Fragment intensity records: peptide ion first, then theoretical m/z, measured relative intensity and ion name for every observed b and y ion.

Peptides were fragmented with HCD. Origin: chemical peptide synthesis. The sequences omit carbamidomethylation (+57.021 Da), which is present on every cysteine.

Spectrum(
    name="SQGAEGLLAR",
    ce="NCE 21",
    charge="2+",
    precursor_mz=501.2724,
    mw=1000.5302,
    ions=[(175.119, 6, "y1"), (216.098, 55, "b2"), (246.156, 5, "y2"), (273.119, 8, "b3"), (344.156, 8, "b4"), (359.240, 5, "y3"), (393.727, 6, "y8 2+"), (457.756, 7, "y9 2+"), (473.199, 2, "b5"), (529.346, 20, "y5"), (643.305, 3, "b7"), (658.388, 17, "y6"), (729.425, 7, "y7"), (756.389, 4, "b8"), (786.447, 100, "y8")]
)

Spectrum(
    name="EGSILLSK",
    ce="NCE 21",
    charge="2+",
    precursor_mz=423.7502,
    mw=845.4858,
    ions=[(147.113, 8, "y1"), (187.071, 2, "b2"), (230.660, 1, "y4 2+"), (234.145, 62, "y2"), (274.103, 1, "b3"), (287.202, 4, "y5 2+"), (330.718, 6, "y6 2+"), (347.229, 79, "y3"), (359.229, 1, "y7 2+"), (387.187, 1, "b4"), (460.313, 100, "y4"), (500.271, 1, "b5"), (573.397, 10, "y5"), (660.429, 13, "y6"), (717.451, 5, "y7")]
)

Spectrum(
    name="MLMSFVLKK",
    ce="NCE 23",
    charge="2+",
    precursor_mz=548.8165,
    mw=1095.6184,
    ions=[(147.113, 15, "y1"), (245.132, 50, "b2"), (275.208, 5, "y2"), (376.172, 5, "b3"), (388.292, 4, "y3"), (426.754, 19, "y7 2+"), (483.296, 15, "y8 2+"), (634.429, 6, "y5"), (721.461, 34, "y6"), (822.425, 7, "b7"), (852.501, 100, "y7"), (950.520, 3, "b8"), (965.585, 22, "y8")]
)

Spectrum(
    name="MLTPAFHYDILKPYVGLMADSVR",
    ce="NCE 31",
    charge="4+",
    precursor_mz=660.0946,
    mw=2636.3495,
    ions=[(175.119, 27, "y1"), (245.132, 63, "b2"), (339.666, 8, "y6 2+"), (346.180, 22, "b3"), (361.219, 25, "y3"), (476.246, 24, "y4"), (547.283, 52, "y5"), (604.311, 43, "y11 2+"), (668.358, 12, "y12 2+"), (678.324, 60, "y6"), (764.733, 58, "y20 3+"), (791.408, 19, "y7"), (798.416, 27, "y21 3+"), (838.956, 7, "y15 2+"), (848.429, 100, "y8"), (920.487, 18, "y16 2+"), (947.498, 34, "y9"), (1062.551, 8, "y18 2+"), (1098.070, 9, "y19 2+"), (1110.561, 11, "y10"), (1146.596, 12, "y20 2+"), (1207.614, 86, "y11"), (1335.709, 9, "y12")]
)

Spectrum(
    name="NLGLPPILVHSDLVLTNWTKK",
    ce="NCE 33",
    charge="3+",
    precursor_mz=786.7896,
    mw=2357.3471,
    ions=[(147.113, 7, "y1"), (228.134, 89, "b2"), (275.208, 6, "y2"), (285.156, 73, "b3"), (376.255, 8, "y3"), (398.240, 6, "b4"), (676.378, 5, "y5"), (721.394, 6, "y12 2+"), (770.928, 4, "y13 2+"), (777.425, 8, "y6"), (827.470, 4, "y14 2+"), (890.509, 9, "y7"), (932.538, 15, "y16 2+"), (981.065, 100, "y17 2+"), (1066.117, 4, "y19 2+"), (1102.662, 5, "y9"), (1217.689, 4, "y10"), (1304.721, 10, "y11"), (1441.780, 11, "y12"), (1540.848, 4, "y13")]
)

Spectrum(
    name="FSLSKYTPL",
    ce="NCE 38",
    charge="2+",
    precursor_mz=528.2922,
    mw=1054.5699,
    ions=[(132.102, 8, "y1"), (229.155, 100, "y2"), (235.108, 24, "b2"), (330.202, 10, "y3"), (435.224, 3, "b4"), (621.361, 4, "y5"), (708.393, 13, "y6"), (726.382, 4, "b6"), (827.430, 6, "b7"), (908.509, 3, "y8")]
)

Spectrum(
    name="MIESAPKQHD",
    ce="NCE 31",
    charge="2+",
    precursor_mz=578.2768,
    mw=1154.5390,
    ions=[(245.132, 65, "b2"), (271.104, 21, "y2"), (312.659, 5, "y5 2+"), (348.177, 2, "y6 2+"), (374.174, 19, "b3"), (391.693, 9, "y7 2+"), (399.162, 10, "y3"), (456.215, 31, "y8 2+"), (461.206, 6, "b4"), (511.758, 6, "b9 2+"), (512.757, 28, "y9 2+"), (527.257, 7, "y4"), (532.244, 4, "b5"), (624.310, 100, "y5"), (695.347, 25, "y6"), (782.379, 51, "y7"), (885.450, 6, "b8"), (911.422, 94, "y8"), (1024.506, 10, "y9")]
)

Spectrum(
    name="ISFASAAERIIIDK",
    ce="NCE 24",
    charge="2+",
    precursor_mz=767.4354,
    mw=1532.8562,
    ions=[(147.113, 58, "y1"), (201.123, 6, "b2"), (262.140, 100, "y2"), (348.192, 17, "b3"), (375.224, 70, "y3"), (419.229, 16, "b4"), (467.243, 7, "b9 2+"), (488.308, 20, "y4"), (506.261, 4, "b5"), (523.785, 19, "b10 2+"), (558.325, 12, "y10 2+"), (577.298, 3, "b6"), (580.327, 13, "b11 2+"), (593.843, 16, "y11 2+"), (601.392, 6, "y5"), (667.377, 73, "y12 2+"), (694.383, 14, "b13 2+"), (710.893, 63, "y13 2+"), (757.493, 19, "y6"), (886.536, 13, "y7"), (933.479, 17, "b9"), (957.573, 30, "y8"), (1028.610, 27, "y9"), (1046.563, 27, "b10"), (1115.642, 53, "y10"), (1159.647, 87, "b11"), (1186.679, 21, "y11"), (1272.731, 87, "b12"), (1333.747, 6, "y12"), (1387.758, 55, "b13")]
)

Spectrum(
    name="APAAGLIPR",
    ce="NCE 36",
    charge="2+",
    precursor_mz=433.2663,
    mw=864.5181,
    ions=[(169.097, 48, "b2"), (175.119, 7, "y1"), (240.134, 23, "b3"), (272.172, 23, "y2"), (311.171, 2, "b4"), (368.193, 1, "b5"), (385.256, 9, "y3"), (397.748, 6, "y8 2+"), (481.277, 1, "b6"), (498.340, 8, "y4"), (555.361, 48, "y5"), (626.398, 80, "y6"), (697.436, 100, "y7"), (794.488, 8, "y8")]
)